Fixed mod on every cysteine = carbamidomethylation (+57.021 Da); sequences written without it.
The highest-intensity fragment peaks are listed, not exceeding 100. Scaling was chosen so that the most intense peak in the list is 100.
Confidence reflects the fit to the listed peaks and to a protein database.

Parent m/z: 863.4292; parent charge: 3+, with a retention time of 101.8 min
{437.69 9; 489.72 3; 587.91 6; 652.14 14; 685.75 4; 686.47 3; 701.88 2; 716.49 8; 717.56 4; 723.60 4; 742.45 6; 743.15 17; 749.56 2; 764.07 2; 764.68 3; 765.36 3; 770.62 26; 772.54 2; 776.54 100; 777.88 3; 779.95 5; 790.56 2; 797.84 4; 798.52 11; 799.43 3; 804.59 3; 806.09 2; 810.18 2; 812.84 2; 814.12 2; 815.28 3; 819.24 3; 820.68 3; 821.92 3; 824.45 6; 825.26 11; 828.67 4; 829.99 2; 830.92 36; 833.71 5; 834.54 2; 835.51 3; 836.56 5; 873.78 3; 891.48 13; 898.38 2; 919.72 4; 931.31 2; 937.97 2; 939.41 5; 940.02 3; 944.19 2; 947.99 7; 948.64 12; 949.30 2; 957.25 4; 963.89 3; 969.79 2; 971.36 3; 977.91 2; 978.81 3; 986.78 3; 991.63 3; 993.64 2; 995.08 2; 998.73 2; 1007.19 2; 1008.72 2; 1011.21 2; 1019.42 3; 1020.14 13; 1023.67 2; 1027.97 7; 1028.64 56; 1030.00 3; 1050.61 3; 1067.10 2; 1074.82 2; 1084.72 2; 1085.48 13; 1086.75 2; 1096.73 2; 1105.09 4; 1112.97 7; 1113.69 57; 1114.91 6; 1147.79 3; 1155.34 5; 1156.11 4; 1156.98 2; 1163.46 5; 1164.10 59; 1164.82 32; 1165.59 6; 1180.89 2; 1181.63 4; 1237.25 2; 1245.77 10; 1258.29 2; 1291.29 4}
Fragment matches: 437.69: y7 2+, 652.14: y10 2+, 776.54: y18 3+
Candidate sequences:
1) VYTGLCNWYEKWDRLTLSQR, 90%
PTMs: only the fixed ones | Chemical formula: C117H174N32O33S | Error: +0.6 ppm | Share of listed intensity explained: 16% | Protein match: Metalloproteinase inhibitor 3 (TIMP3, P26652) | Location: 114-133

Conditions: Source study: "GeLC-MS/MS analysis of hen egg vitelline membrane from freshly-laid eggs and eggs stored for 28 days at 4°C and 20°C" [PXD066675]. The sample is from Gallus gallus. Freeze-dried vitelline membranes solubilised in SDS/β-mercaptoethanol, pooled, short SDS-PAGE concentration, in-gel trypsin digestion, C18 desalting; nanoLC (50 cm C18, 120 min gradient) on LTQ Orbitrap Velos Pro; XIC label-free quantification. Recorded for this sample: strain: Lohmann Tradition laying hens; material: egg vitelline membrane; time: 28 days storage; treatment: storage at 20 °C. The proteins had been digested by trypsin. The spectra were recorded on LTQ Orbitrap Velos. Fragments were measured at unit resolution, so match them within 0.5 m/z.